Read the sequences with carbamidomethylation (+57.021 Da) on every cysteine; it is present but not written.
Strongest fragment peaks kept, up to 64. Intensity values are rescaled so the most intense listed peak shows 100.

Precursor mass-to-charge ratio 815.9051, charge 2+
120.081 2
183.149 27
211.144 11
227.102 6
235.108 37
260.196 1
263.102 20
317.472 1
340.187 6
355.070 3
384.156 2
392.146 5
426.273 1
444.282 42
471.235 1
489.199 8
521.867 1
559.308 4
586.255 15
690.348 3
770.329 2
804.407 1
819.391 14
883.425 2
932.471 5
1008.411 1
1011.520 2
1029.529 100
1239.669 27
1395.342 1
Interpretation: DFEPIPIEMDPSLK
ID confidence: 0.99
PTMs: none | Formula: C74H115N15O24S | Calculated mass: 1629.7960 Da | Mass error: -0.2 ppm | Share of listed intensity explained: 96% | Bonds covered: 10 of 13 | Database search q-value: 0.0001 | Precursor neutral mass: 1629.796 Da
Peak annotations:
ion	m/z
imm(F)	120.081
int(PI-CO)	183.149
int(PI)	211.144
int(EP)	227.102
a2	235.108
y2	260.196
b2	263.102
int(EPI)	340.187
b3	392.146
y4-H2O	426.273
y4	444.282
b4	489.199
y5	559.308
int(PIEMD)	586.255
y6	690.348
y7	819.391
y8	932.471
y9-H2O	1011.520
y9	1029.529
y11	1239.669

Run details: The study's record names Spodoptera frugiperda and Trichoplusia ni. Experimental condition: strain: High Five; material: cells; extract: tryptic peptides, high pH reversed-phase prefractionated; method: MaxQuant Andromeda peak list, HCD FTMS. Proteolysis: trypsin. These are deconvoluted peaks, so an ion of higher charge, the precursor included, can appear at its 1+ m/z.